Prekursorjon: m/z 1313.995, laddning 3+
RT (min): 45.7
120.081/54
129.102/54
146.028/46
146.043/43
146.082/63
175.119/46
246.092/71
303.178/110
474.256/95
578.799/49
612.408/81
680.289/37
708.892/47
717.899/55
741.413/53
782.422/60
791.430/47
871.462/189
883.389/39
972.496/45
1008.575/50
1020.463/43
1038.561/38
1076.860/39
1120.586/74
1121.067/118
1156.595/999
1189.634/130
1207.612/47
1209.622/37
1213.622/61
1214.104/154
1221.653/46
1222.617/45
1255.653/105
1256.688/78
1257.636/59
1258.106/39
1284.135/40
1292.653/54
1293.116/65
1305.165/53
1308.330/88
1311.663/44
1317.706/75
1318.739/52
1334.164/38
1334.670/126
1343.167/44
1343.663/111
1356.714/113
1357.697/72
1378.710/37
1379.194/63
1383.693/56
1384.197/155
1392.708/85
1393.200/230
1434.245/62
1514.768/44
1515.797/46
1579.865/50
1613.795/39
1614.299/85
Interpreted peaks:
* 175.119 = y1 +R
* 871.462 = y8
* 972.496 = y9 +T
* 1156.595 = y11 +PS
* 578.799 = y11^2
* 1255.653 = y12 +V
* 1356.714 = y13 +T
* 1514.768 = y15 +SA
* 246.092 = b2 +MN
* 1189.634 = b10
* 1579.865 = b13 +KYV
* 1120.586 = b20^2
* 1213.622 = b22^2 +AD
* 1292.653 = b24^2 +SA
* 1343.167 = b25^2 +T
* 1392.708 = b26^2 +V
* 1284.135 = b24-NH3^2
* 1334.164 = b25-H2O^2
* 1334.670 = b25-NH3^2
* 1383.693 = b26-H2O^2
* 1384.197 = b26-NH3^2
* 1308.330 = parent-NH3^3
* 120.081 = F immonium
* 1343.663 = b25^2 M+1
* 1393.200 = b26^2 M+1
Candidates, best first:
1. MNISVLDRFLKYVSVGSQSDADSATVPSTPGQTELAR - 90%
Modified residues: none
Chemical formula: C169H275N47O59S
Bonds covered: 11 of 36
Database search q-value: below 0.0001
Species: Akkermansia muciniphila
Measured neutral mass: 3938.963 Da
Order taken from the database: M1-N2, I3-L10, K11-V13, S14-D20, A21-D22, S23-A24, P27-S28, P30-A36

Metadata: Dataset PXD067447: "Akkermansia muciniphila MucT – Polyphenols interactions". The sample was prepared from Akkermansia muciniphila ATCC BAA-835. Sample conditions: strain: MucT (ATCC BAA-835); material: cells; medium: basal medium; treatment: vehicle control; time: 21 h. The digesting enzyme was trypsin. Instrument: Orbitrap Exploris 480; fragmentation: HCD.